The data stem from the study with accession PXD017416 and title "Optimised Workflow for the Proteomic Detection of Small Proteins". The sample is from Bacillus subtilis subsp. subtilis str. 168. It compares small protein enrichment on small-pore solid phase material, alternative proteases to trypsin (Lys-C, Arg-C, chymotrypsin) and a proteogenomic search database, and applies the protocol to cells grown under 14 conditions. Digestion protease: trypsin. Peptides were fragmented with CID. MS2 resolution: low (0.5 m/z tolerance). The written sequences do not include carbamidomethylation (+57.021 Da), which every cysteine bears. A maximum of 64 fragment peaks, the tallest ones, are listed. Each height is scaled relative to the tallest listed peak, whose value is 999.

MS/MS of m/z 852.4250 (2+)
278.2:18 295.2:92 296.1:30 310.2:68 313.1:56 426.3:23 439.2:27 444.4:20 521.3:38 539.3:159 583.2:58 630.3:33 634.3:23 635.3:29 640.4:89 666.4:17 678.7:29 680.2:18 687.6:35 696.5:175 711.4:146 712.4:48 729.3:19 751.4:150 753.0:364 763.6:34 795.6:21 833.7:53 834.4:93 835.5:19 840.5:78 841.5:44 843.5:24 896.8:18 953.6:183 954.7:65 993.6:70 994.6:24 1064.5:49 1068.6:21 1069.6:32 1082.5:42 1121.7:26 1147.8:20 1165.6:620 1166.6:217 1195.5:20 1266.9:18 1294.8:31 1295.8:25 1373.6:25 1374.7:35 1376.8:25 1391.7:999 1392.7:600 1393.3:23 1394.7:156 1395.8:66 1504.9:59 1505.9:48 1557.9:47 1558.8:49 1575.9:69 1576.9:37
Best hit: KALPEPDIEAGSGEYK
Est. probability: 0.99
Alternative assignments: none in contention
Chemical formula: C75H118N18O27
Calculated mass: 1702.8414 Da
Matched intensity: 86%
Bond coverage: 13 of 15
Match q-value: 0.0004
Order taken from the database: S12-G13, Y15-K16
Ions assigned:
mz,ion
1391.7,y13
1165.6,y11
1392.7,y13 iso1
753.0,y14++
1166.6,y11 iso1
953.6,y9
696.5,y13++
539.3,b5
1394.7,b14
751.4,b7
711.4,y7
295.2,b3-H2O
640.4,y6
840.5,y8
993.6,b9
1575.9,y15
310.2,y2
1395.8,b14 iso1
954.7,y9 iso1
1504.9,y14
313.1,b3
1064.5,b10
1558.8,y15-NH3
1505.9,y14 iso1
712.4,y7 iso1
841.5,y8 iso1
521.3,b5-H2O
1576.9,y15 iso1
1374.7,y13-NH3
1294.8,y12
439.2,y3
1121.7,b11
1373.6,y13-H2O
1295.8,y12 iso1
1376.8,b14-H2O
843.5,precursor-H2O++
994.6,b9 iso1
1068.6,y10